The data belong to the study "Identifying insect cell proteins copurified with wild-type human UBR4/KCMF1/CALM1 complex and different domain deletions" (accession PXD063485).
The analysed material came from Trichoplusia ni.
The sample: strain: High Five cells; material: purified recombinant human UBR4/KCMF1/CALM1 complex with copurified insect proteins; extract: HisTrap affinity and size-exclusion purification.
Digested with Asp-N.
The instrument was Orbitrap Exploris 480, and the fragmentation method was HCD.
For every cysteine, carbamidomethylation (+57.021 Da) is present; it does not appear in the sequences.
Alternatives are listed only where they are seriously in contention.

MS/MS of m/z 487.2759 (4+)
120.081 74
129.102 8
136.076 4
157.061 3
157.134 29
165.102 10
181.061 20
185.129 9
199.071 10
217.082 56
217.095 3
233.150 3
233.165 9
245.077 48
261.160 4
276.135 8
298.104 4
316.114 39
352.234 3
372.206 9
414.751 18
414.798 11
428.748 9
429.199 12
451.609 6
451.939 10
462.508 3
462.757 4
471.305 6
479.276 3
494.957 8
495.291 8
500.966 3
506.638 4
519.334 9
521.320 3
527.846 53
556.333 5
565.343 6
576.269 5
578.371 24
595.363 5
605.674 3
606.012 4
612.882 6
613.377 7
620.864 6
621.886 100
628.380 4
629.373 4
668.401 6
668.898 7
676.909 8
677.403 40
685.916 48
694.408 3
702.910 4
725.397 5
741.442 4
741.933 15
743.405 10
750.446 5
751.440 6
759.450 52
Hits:
  DEALFQSTPEKRRKKI: high, 99%
Modifications: none | Molecular formula: C85H144N26O26 | Calculated mass: 1945.0745 Da | Backbone bonds with an ion: 9 of 15 | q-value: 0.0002 | Source protein: SWI/SNF-related matrix-associated actin-dependent regulator of chromatin subfamily B member 1-A isoform X1 (LOC113503098, A0A7E5WKR5)
Peak assignments:
120.081 74 immonium F
129.102 8 unknown
136.076 4 unknown
157.061 3 unknown
157.134 29 int. AL-CO
165.102 10 unknown
181.061 20 unknown
185.129 9 int. AL
199.071 10 unknown
217.082 56 a2
217.095 3 unknown
233.150 3 unknown
233.165 9 int. LF-CO
245.077 48 b2
261.160 4 int. LF
276.135 8 int. FQ
298.104 4 b3-H2O
316.114 39 b3
352.234 3 y8^3
372.206 9 unknown
414.751 18 unknown
414.798 11 y6^2
428.748 9 unknown
429.199 12 b4
451.609 6 unknown
451.939 10 unknown
462.508 3 unknown
462.757 4 unknown
471.305 6 unknown
479.276 3 unknown
494.957 8 unknown
495.291 8 unknown
500.966 3 unknown
506.638 4 y12^3
519.334 9 y8-NH3^2
521.320 3 unknown
527.846 53 y8^2
556.333 5 unknown
565.343 6 unknown
576.269 5 b5
578.371 24 y9^2
595.363 5 unknown
605.674 3 b15^3
606.012 4 b15^3 isotope
612.882 6 y10-H2O^2
613.377 7 y10-NH3^2
620.864 6 unknown
621.886 100 y10^2
628.380 4 unknown
629.373 4 unknown
668.401 6 unknown
668.898 7 unknown
676.909 8 y11-H2O^2
677.403 40 y11-NH3^2
685.916 48 y11^2
694.408 3 unknown
702.910 4 unknown
725.397 5 unknown
741.442 4 unknown
741.933 15 unknown
743.405 10 unknown
750.446 5 y12-H2O^2
751.440 6 unknown
759.450 52 y12^2